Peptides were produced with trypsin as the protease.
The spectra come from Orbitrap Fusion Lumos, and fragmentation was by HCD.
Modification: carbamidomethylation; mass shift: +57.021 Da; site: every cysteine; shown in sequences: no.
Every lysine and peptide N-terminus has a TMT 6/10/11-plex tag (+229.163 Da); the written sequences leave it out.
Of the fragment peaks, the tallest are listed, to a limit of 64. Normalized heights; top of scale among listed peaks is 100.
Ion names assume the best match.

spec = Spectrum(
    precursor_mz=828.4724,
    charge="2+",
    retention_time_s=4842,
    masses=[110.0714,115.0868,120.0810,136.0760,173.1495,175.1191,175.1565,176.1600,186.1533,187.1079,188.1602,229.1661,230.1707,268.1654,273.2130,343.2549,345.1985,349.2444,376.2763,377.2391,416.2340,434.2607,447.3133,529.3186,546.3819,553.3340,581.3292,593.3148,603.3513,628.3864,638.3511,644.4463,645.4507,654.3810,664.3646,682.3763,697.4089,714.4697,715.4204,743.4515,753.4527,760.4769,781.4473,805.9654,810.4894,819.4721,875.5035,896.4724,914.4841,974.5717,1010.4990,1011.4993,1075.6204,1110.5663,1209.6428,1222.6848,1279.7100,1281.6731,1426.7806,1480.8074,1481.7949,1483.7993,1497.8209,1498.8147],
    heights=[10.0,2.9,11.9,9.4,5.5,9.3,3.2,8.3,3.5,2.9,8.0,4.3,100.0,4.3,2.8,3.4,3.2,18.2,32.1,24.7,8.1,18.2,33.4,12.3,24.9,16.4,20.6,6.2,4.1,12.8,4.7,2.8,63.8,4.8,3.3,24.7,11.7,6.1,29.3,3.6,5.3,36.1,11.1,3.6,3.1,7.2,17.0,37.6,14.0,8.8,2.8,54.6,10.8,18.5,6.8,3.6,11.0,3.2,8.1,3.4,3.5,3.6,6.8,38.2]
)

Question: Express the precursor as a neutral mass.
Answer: 1654.930 Da, i.e. (m/z − 1.00728) × 2.

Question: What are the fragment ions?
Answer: 120.0810 F immonium | 230.1707 whole tag | 349.2444 a1 | 376.2763 y1 | 377.2391 b1 | 434.2607 b2 | 447.3133 y2 | 546.3819 y3 | 553.3340 a3 | 581.3292 b3 | 645.4507 y4 | 654.3810 a4 | 664.3646 b4-H2O | 682.3763 b4 | 743.4515 y5-NH3 | 753.4527 a5 | 760.4769 y5 | 781.4473 b5 | 819.4721 precursor-H2O^2+ | 875.5035 y6 | 896.4724 b6 | 974.5717 y7 | 1011.4993 b7 | 1075.6204 y8 | 1110.5663 b8 | 1209.6428 b9 | 1222.6848 y9 | 1279.7100 y10

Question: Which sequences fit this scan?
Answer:
1. FGFTVDN[+0.9840]VVAK	firm

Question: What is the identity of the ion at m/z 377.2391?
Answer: The signal at m/z 377.2391 is annotated b1: the first residue (F), charge 1+.

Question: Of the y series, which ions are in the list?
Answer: y1, y2, y3, y4, y5, y6, y7, y8, y9 and y10.